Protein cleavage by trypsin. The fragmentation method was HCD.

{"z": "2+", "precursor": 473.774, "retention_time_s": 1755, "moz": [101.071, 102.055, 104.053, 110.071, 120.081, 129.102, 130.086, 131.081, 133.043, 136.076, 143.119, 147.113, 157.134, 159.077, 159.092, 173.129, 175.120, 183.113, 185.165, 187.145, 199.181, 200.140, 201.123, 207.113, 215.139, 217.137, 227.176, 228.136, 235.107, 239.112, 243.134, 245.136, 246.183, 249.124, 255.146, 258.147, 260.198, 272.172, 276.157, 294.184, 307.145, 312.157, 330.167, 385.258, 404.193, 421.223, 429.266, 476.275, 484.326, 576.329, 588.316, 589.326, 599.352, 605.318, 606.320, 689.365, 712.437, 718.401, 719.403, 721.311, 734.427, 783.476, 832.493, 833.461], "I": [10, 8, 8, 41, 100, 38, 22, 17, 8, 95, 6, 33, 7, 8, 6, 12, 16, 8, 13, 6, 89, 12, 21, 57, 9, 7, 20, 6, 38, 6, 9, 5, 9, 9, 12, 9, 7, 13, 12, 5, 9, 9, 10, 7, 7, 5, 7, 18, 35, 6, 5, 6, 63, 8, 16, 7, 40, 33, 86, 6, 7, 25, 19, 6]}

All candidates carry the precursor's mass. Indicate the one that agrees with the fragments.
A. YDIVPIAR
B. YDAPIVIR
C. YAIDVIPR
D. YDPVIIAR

C
Counting the matched b and y ions gives 2 for A, 2 for B, 8 for C and 2 for D.

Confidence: firm, 99%
Ion assignments:
175.12: y1 +R
272.17: y2 +P
385.26: y3 +I
484.33: y4 +V
599.35: y5 +D
712.44: y6 +I
783.48: y7 +A
235.11: b2 +YA
255.15: y2-17
207.11: a2
136.08: imm. Y